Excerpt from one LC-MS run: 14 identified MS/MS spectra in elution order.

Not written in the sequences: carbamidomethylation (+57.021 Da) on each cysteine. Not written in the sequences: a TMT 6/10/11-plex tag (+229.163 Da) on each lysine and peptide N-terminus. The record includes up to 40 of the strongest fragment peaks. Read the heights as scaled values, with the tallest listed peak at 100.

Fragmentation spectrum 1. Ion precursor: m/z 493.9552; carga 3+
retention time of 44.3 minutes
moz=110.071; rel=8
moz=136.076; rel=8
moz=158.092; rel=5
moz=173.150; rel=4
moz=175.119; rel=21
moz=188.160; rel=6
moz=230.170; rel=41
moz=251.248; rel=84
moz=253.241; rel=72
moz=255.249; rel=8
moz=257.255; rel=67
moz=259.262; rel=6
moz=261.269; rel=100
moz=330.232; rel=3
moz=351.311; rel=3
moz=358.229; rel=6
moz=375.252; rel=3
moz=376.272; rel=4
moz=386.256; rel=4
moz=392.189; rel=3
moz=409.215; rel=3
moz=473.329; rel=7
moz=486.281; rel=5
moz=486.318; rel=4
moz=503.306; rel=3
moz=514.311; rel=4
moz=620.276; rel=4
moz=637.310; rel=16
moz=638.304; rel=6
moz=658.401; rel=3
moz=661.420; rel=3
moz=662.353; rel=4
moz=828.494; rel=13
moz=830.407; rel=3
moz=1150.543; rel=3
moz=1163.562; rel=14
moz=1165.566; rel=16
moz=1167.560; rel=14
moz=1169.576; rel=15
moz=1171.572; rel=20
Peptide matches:
#1 QQKPMYAR [fairly confident]
Intensity explained: 19%
Fragment annotation: tag ion at 230.170, y1 at 175.119, y5 at 637.310, imm Y at 136.076, b1 at 358.229, b2 at 486.281, y1-NH3 at 158.092, y5-NH3 at 620.276, y3-NH3 at 392.189, a1 at 330.232, y3 at 409.215

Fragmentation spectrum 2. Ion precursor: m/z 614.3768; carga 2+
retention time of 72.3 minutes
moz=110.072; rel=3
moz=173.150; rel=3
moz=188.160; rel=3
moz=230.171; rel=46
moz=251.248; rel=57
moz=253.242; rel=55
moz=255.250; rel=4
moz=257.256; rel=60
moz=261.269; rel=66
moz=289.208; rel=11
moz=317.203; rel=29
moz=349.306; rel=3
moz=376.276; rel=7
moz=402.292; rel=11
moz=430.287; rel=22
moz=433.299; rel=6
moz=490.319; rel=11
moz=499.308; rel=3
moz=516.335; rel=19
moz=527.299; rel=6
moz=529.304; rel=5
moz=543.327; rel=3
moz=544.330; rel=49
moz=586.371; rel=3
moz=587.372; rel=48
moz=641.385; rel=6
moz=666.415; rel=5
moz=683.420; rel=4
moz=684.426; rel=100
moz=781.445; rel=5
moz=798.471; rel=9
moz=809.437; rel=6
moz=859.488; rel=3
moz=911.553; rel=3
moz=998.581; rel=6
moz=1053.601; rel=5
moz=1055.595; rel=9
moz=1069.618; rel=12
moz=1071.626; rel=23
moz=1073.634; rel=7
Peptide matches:
#1 SLNPPGGK [confident]
Intensity explained: 53%
Fragment annotation: y5 at 684.426, b3 at 544.330, y4 at 587.372, tag ion at 230.171, b1 at 317.203, b2 at 430.287, a3 at 516.335, a2 at 402.292, y3 at 490.319, a1 at 289.208, y6 at 798.471, y1 at 376.276, b3-NH3 at 527.299, b4 at 641.385, y2 at 433.299, y6-NH3 at 781.445, y7 at 911.553

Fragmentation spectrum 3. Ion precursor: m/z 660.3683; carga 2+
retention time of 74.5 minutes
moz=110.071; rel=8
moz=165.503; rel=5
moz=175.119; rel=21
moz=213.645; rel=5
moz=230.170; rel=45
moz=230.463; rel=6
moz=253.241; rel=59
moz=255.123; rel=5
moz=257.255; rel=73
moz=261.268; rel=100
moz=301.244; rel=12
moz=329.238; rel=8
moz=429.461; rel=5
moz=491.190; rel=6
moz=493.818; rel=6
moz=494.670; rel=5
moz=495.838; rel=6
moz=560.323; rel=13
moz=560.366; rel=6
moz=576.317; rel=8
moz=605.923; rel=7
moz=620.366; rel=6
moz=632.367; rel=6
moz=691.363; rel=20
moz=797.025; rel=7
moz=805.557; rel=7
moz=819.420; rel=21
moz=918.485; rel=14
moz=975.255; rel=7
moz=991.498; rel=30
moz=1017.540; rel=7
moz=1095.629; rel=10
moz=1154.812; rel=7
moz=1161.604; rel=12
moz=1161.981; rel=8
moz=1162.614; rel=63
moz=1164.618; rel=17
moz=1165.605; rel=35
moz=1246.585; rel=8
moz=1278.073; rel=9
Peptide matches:
#1 VSSGMQVVQR [confident]
Intensity explained: 26%
Fragment annotation: tag ion at 230.170, y9 at 991.498, y1 at 175.119, b6 at 819.420, b5 at 691.363, b7 at 918.485, b4 at 560.323, a1 at 301.244, b1 at 329.238

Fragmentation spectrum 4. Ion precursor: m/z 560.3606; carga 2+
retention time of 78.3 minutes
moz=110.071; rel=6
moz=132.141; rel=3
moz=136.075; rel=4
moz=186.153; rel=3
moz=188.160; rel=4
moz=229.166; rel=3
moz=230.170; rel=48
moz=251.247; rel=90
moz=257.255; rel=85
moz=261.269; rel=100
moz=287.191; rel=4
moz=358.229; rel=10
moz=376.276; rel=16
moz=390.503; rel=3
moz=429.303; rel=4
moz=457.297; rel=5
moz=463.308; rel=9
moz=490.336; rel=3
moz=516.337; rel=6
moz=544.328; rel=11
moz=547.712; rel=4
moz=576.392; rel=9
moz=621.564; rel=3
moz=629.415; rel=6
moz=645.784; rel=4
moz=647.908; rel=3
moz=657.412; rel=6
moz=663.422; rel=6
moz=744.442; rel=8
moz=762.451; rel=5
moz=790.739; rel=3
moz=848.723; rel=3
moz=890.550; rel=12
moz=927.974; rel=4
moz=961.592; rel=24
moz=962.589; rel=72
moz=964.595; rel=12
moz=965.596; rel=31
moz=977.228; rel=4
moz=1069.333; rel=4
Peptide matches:
#1 GAVSLSK [fairly confident]
Intensity explained: 23%
Fragment annotation: tag ion at 230.170, y1 at 376.276, b4 at 544.328, b2 at 358.229, y2 at 463.308, y3 at 576.392, b6 at 744.442, b5 at 657.412, a5 at 629.415, a4 at 516.337, y4 at 663.422, b3 at 457.297, a3 at 429.303, b1 at 287.191

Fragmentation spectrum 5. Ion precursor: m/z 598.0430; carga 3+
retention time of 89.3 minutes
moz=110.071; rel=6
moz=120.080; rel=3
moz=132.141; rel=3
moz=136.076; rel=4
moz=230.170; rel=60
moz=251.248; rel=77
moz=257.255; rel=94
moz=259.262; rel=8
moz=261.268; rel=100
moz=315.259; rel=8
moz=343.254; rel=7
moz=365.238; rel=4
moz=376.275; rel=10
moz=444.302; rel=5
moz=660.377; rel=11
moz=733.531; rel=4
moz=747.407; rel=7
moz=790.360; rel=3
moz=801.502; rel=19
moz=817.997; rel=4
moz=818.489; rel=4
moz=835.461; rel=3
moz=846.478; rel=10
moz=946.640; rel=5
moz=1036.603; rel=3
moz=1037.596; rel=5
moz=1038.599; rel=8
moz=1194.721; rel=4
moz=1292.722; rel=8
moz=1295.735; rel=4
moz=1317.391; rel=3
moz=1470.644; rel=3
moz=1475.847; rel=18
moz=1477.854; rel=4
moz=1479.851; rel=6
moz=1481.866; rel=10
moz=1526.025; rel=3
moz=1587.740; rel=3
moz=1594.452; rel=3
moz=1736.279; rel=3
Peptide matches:
#1 LTTDSVVNKK [fairly confident]
Intensity explained: 23%
Fragment annotation: tag ion at 230.170, b4 at 660.377, y1 at 376.275, b6 at 846.478, a1 at 315.259, b1 at 343.254, b5 at 747.407, y4 at 946.640, b2 at 444.302, y2 at 733.531

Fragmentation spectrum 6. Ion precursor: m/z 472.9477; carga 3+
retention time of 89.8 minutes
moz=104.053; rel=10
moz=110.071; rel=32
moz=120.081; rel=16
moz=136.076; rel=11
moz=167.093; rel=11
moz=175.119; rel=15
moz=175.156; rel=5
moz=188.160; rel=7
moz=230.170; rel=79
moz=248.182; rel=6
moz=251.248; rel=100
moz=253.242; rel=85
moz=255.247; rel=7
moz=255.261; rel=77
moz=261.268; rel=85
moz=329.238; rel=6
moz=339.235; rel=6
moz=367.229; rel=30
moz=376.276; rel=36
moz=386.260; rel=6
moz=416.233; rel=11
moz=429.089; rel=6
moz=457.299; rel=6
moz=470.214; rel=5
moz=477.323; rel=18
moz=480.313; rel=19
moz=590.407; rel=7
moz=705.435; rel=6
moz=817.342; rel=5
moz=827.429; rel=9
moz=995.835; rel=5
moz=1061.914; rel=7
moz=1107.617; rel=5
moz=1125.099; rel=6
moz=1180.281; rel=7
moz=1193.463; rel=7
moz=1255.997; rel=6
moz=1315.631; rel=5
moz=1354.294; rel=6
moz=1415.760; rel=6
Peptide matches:
#1 HLMTDLTK [confident]
Intensity explained: 32%
Fragment annotation: tag ion at 230.170, y1 at 376.276, imm H at 110.071, b1 at 367.229, b2 at 480.313, y2 at 477.323, imm M at 104.053, b5 at 827.429, y3 at 590.407, a1 at 339.235, y4 at 705.435

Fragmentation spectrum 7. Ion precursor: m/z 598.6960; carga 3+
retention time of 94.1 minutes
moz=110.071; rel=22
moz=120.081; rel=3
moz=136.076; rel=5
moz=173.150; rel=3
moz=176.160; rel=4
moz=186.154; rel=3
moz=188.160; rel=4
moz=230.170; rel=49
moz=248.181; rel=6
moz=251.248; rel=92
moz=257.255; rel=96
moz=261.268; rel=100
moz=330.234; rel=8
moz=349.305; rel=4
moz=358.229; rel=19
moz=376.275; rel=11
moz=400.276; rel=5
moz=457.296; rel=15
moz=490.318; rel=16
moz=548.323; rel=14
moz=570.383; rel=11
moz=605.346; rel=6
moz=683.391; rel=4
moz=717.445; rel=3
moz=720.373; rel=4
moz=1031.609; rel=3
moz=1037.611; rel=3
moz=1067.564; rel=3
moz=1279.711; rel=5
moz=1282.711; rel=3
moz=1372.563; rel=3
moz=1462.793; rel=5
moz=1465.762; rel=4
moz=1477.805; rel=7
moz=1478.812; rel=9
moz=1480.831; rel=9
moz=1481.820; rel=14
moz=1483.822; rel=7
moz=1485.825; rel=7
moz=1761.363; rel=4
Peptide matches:
#1 QVLFKDDNK [confident]
Intensity explained: 25%
Fragment annotation: tag ion at 230.170, b1 at 358.229, y2 at 490.318, b2 at 457.296, b3 at 570.383, y1 at 376.275, a1 at 330.234, y3 at 605.346, y4 at 720.373, b4 at 717.445, imm F at 120.081

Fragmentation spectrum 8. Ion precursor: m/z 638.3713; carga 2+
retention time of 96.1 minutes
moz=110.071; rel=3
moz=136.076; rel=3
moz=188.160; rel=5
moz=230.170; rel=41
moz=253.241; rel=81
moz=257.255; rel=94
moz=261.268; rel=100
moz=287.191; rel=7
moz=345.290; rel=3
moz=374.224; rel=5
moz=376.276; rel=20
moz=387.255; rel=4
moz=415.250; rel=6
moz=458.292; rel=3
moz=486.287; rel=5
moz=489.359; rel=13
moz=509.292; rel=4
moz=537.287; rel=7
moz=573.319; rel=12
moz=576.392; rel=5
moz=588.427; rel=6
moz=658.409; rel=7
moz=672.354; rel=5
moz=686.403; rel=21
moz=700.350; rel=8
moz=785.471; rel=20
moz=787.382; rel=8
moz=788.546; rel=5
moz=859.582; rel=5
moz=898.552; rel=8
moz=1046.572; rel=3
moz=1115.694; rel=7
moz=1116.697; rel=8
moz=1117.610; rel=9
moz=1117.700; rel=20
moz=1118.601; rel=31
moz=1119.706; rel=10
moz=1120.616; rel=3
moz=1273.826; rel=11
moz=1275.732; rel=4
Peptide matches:
#1 GSYYSLK [fairly confident]
Intensity explained: 21%
Fragment annotation: tag ion at 230.170, y1 at 376.276, y2 at 489.359, b5 at 787.382, b4 at 700.350, b3 at 537.287, b1 at 287.191, y3 at 576.392, b2 at 374.224, a4 at 672.354, a3 at 509.292, precursor at 1275.732, imm Y at 136.076

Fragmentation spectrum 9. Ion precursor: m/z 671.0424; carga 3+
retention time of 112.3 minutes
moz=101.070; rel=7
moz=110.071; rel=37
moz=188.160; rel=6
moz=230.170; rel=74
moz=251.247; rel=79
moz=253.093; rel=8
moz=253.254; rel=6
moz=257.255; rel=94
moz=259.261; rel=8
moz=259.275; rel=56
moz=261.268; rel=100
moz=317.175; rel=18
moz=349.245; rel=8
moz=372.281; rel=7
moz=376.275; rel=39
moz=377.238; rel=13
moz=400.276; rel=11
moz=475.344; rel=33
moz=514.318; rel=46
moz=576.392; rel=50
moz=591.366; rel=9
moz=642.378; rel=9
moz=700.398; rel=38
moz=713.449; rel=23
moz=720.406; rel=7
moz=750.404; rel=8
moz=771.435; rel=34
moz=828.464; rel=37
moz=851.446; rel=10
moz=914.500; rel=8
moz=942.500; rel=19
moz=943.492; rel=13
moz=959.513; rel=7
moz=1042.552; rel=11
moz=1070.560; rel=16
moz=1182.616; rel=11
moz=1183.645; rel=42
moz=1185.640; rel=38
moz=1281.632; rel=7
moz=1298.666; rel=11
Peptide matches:
#1 GLNWAGNQIDHTVK [confident]
Intensity explained: 52%
Fragment annotation: tag ion at 230.170, y3 at 576.392, b3 at 514.318, b9 at 1183.645, y1 at 376.275, b4 at 700.398, imm H at 110.071, b6 at 828.464, b5 at 771.435, y2 at 475.344, y4 at 713.449, b7 at 942.500, b8 at 1070.560, b2 at 400.276, b10 at 1298.666, int DH at 253.093, a7 at 914.500, b10-NH3 at 1281.632, a2 at 372.281, imm Q at 101.070
Another precursor seems to contribute: FIMESGAK (2+, m/z 670.89): y4 at 591.366, y5 at 720.406, b4 at 750.404, y6 at 851.446

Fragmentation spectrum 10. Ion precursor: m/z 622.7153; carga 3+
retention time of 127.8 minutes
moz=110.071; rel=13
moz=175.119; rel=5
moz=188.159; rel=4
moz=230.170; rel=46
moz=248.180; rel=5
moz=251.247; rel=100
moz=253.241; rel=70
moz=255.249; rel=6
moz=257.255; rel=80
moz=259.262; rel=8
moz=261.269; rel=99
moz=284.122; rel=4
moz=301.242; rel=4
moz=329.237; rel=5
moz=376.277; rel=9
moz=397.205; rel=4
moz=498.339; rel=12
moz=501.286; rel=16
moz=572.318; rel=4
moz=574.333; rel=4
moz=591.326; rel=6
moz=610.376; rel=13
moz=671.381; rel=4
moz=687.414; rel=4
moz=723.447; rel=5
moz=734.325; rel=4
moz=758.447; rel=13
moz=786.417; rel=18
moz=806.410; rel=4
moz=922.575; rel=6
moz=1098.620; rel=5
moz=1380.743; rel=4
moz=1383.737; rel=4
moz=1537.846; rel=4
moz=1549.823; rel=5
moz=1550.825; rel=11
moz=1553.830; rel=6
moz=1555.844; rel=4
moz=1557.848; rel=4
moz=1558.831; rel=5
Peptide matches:
#1 VGDAVDKISFK [fairly confident]
Intensity explained: 20%
Fragment annotation: tag ion at 230.170, b6 at 786.417, b3 at 501.286, y3 at 610.376, y1 at 376.277, y4 at 723.447, b1 at 329.237, a1 at 301.242, b4 at 572.318, b5 at 671.381

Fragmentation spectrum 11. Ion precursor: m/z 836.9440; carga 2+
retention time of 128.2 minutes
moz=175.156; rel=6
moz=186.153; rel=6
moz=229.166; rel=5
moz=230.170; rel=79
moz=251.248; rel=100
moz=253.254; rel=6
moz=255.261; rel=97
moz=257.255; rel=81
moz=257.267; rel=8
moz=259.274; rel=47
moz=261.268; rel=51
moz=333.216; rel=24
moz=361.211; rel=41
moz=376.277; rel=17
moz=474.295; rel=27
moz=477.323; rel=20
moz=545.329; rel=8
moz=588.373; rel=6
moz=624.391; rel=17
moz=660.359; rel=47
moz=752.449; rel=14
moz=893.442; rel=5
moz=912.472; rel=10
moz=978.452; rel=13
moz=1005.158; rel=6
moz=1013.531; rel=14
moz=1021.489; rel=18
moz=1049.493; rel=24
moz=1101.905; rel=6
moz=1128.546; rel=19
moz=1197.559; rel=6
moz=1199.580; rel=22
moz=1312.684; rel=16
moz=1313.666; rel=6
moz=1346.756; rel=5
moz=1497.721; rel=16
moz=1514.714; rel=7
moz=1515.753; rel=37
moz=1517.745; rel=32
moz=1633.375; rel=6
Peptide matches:
#1 MLADTCGAFTK [confident]
Intensity explained: 42%
Fragment annotation: tag ion at 230.170, b4 at 660.359, b1 at 361.211, b2 at 474.295, b8 at 1049.493, a1 at 333.216, y9 at 1199.580, y2 at 477.323, y8 at 1128.546, y1 at 376.277, y3 at 624.391, y10 at 1312.684, y7 at 1013.531, y5 at 752.449, b7 at 978.452, y6 at 912.472, b3 at 545.329

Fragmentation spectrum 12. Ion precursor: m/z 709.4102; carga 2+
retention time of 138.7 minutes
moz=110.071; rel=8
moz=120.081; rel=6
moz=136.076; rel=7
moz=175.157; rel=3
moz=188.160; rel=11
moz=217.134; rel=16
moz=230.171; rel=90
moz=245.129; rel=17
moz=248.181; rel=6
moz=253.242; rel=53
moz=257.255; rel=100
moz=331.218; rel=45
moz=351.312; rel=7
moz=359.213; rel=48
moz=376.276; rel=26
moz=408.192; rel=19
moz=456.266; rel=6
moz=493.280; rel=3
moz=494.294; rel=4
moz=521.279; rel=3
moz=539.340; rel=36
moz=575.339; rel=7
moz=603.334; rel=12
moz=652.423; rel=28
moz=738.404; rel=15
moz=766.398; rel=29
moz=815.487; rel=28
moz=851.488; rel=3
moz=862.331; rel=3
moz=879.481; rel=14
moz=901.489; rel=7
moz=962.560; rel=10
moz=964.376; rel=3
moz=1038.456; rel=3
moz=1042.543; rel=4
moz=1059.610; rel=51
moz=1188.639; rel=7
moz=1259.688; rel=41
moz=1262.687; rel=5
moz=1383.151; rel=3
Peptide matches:
#1 EPFYLYK [confident]
Intensity explained: 66%
Fragment annotation: tag ion at 230.171, y6 at 1059.610, b1 at 359.213, a1 at 331.218, y2 at 539.340, b4 at 766.398, y4 at 815.487, y3 at 652.423, y1 at 376.276, int PFY at 408.192, int PF at 245.129, int PF-CO at 217.134, a4 at 738.404, b5 at 879.481, b3 at 603.334, y5 at 962.560, imm Y at 136.076, a3 at 575.339, imm F at 120.081, b2 at 456.266, b6 at 1042.543, a5 at 851.488, int PFYL at 521.279

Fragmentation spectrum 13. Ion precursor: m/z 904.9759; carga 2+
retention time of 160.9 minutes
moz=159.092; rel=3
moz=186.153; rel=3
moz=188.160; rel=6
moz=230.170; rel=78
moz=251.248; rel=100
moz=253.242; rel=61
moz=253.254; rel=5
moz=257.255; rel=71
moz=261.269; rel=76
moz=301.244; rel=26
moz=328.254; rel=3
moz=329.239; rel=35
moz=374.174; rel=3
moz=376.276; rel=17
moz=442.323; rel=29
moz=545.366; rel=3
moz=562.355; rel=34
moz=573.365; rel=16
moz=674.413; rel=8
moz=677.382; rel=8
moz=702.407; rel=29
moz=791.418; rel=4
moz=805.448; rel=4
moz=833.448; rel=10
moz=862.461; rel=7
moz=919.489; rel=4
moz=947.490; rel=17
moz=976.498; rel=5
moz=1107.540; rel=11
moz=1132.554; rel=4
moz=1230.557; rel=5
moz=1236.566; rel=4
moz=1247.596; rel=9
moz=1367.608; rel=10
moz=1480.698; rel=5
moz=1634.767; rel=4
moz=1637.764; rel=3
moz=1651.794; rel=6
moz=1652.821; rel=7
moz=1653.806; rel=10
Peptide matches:
#1 VLMEMNANDWK [confident]
Intensity explained: 52%
Fragment annotation: tag ion at 230.170, b1 at 329.239, y2 at 562.355, b2 at 442.323, b4 at 702.407, a1 at 301.244, y1 at 376.276, b6 at 947.490, b3 at 573.365, y7 at 1107.540, b5 at 833.448, y9 at 1367.608, b9 at 1247.596, a4 at 674.413, y3 at 677.382, y5 at 862.461, b9-NH3 at 1230.557, y6 at 976.498, y10 at 1480.698, b8 at 1132.554, a6 at 919.489, a5 at 805.448, y4 at 791.418, imm W at 159.092, int LME at 374.174, a3 at 545.366

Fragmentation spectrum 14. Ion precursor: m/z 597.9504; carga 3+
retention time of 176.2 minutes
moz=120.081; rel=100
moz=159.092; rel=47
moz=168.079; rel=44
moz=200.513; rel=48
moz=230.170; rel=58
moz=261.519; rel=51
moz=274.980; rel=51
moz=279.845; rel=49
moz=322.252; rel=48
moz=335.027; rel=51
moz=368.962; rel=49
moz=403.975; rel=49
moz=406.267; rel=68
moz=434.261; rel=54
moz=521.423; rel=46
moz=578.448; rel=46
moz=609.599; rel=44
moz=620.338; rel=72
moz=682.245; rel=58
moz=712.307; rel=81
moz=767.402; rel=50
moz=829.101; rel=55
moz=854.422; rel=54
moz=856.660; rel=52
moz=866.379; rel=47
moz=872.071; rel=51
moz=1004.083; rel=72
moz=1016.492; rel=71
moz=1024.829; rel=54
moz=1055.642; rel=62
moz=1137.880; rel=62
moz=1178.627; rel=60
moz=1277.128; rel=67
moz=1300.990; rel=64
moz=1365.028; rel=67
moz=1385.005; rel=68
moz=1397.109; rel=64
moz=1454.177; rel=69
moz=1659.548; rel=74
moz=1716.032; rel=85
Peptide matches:
#1 GFWFSPECEFTR [fairly confident]
Intensity explained: 22%
Fragment annotation: imm F at 120.081, y5 at 712.307, b3 at 620.338, a2 at 406.267, tag ion at 230.170, b2 at 434.261, b4 at 767.402, imm W at 159.092

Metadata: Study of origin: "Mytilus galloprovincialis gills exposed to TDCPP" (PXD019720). Source species: Mytilus galloprovincialis. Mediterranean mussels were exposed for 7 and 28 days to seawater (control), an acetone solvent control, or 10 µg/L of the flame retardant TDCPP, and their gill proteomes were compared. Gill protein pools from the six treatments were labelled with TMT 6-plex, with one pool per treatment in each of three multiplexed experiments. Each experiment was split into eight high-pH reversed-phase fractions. Recorded for this sample: run type: fraction series; material: gills; mixed conditions: control, solvent control (acetone) and TDCPP 10 µg/L at 7 and 28 days; extract: high pH reversed-phase peptide fraction; fraction: fraction 6. Proteolysis was carried out with trypsin. What were the spectra measured on? LTQ Orbitrap Elite.